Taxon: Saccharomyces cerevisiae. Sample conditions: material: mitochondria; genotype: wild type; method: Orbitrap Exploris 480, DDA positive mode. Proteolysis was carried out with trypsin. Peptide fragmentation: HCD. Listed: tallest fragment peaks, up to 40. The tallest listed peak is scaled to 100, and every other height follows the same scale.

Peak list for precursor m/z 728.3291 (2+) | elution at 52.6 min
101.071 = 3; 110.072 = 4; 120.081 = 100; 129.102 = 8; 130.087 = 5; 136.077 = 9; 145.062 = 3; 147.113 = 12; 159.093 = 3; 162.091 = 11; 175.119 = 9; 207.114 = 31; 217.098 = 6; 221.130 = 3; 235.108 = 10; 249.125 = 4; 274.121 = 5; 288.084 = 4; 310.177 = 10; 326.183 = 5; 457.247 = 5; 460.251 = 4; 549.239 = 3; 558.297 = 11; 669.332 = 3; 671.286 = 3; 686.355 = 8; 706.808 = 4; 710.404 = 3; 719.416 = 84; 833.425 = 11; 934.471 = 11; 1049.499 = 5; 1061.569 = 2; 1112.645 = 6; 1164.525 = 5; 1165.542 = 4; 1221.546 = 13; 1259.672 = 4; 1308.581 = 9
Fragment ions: 147.113 (y1 +K), 310.177 (y2 +Y), 457.247 (y3 +F), 558.297 (y4 +T), 686.355 (y5 +Q), 833.425 (y6 +F), 934.471 (y7 +T), 1049.499 (y8 +D), 1164.525 (y9 +N(+0.98)), 1221.546 (y10 +G), 1308.581 (y11 +S), 235.108 (b2 +FS), 129.102 (y1-H2O), 130.087 (y1-NH3), 669.332 (y5-NH3), 217.098 (b2-H2O), 274.121 (b3-H2O), 207.114 (a2), 145.062 (int SG), 221.130 (int TF-CO), 249.125 (int TF), 288.084 (int GN(+0.98)D), 101.071 (immonium Q), 120.081 (immonium F), 136.077 (immonium Y)
Call: FSGN(+0.98)DTFQTFYK (confident, 99%)
Mass error: +5.7 ppm | Share of listed intensity explained: 67% | Bond coverage: 11 of 11 | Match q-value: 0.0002 | Species: Saccharomyces cerevisiae | Precursor neutral mass: 1454.644 Da